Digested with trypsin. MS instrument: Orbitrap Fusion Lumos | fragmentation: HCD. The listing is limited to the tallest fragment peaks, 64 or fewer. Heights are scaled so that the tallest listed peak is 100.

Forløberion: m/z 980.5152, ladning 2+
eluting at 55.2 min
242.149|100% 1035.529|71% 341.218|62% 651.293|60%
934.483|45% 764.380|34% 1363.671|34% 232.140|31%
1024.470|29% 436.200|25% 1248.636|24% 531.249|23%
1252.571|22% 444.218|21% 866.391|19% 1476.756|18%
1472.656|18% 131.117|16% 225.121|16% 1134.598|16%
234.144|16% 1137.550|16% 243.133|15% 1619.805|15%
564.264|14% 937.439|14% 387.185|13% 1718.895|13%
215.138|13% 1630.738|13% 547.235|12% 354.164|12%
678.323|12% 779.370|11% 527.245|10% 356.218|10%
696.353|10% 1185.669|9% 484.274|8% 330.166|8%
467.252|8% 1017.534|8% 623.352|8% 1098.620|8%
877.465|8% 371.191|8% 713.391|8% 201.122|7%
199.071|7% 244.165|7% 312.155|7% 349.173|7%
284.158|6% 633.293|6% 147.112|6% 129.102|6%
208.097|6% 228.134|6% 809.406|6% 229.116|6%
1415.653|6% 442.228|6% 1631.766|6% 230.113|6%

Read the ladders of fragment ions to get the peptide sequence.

The precursor at m/z 980.5152 with charge 2+ has a neutral mass of 1959.016 Da.

y ladder as read from the C-terminus, with water plus a proton (19.018) as the base:
y1 147.112: +128.094 = K
y2 234.144: +87.032 = S
y3 349.173: +115.029 = D
y4 436.200: +87.027 = S
y5 564.264: +128.064 = Q
y6 651.293: +87.029 = S
y7 764.380: +113.087 = L/I
y8 877.465: +113.085 = L/I
y9 934.483: +57.018 = G
y10 1035.529: +101.046 = T
y11 1134.598: +99.069 = V
y12 1248.636: +114.038 = N
y13 1363.671: +115.035 = D
y14 1476.756: +113.085 = L/I
y15 1619.805: +143.049 = E(+14.02)
From the last y ion to the whole peptide (MH+): 340.22 = an unread stretch

b-ion series, N-terminus onward, starting at 1.007 (a proton):
b2 242.149: +241.142 = a mass that would fit L/I + Q
b3 341.218: +99.069 = V
b4 484.274: +143.056 = E(+14.02)

Putting the steps together: [gap 241.142]VE(me)LDNVTGLLSQSDSK. This is not a full sequence. Mass does not tell L from I, so L stands for either.

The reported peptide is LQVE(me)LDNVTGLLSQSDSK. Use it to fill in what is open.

241.142 Da is LQ, whose residues add up to 241.143.
Whole peptide: calculated 1959.016 Da, measured 1959.016.

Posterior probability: 0.90
Peak annotations: 147.112 y1+ | 234.144 y2+ | 349.173 y3+ | 436.200 y4+ | 564.264 y5+ | 651.293 y6+ | 764.380 y7+ | 877.465 y8+ | 934.483 y9+ | 1035.529 y10+ | 1134.598 y11+ | 1248.636 y12+ | 1363.671 y13+ | 1476.756 y14+ | 1619.805 y15+ | 1718.895 y16+ | 242.149 b2+ | 341.218 b3+ | 484.274 b4+ | 129.102 y1-H2O+ | 547.235 y5-NH3+ | 633.293 y6-H2O+ | 1017.534 y10-H2O+ | 225.121 b2-NH3+ | 467.252 b4-NH3+ | 809.406 b7-NH3+ | 201.122 internal-VT | 215.138 internal-VE(me)-CO | 228.134 internal-QV | 229.116 internal-LD | 243.133 internal-VE(me) | 356.218 internal-VE(me)L | 371.191 internal-QVE(me) | 442.228 internal-LDNV